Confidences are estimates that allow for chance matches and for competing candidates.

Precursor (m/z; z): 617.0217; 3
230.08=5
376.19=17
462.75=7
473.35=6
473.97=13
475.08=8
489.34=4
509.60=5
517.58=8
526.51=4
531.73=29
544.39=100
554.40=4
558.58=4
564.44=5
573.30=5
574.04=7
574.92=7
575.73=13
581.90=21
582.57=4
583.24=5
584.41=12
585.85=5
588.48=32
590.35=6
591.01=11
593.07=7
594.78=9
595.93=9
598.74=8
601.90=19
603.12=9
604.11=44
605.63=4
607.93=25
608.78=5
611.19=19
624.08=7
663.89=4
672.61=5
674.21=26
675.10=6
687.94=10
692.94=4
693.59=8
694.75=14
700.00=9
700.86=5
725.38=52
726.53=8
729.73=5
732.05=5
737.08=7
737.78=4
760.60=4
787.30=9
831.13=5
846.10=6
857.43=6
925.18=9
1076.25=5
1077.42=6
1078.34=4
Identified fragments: y1 +K(+229.16) = 376.19, y4 +AQV = 674.21, y5 +I = 787.30, y6++ +H = 462.75, y7++ +Q = 526.51, y8++ +P = 575.73, b4 = 700.00, b6 +PQ = 925.18, b7++ +H = 531.73, b8++ +I = 588.48, y10++ or b10++ = 687.94, p-H2O+++ = 611.19, y4 M+1 = 675.10, b4 M+1 = 700.86
Rank 1: (+229.16)-MNPQPQHIAQVK(+229.16)
Certainty: 99%
Other possibilities: n/a
Calculated monoisotopic mass: 1848.0446 Da | Error: -0.7 ppm | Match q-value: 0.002

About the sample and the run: The sample analysed here came from Mus musculus. Peptides were generated by digestion with trypsin. Spectra were acquired by CID fragmentation. Fragment m/z values are accurate only to about 0.5.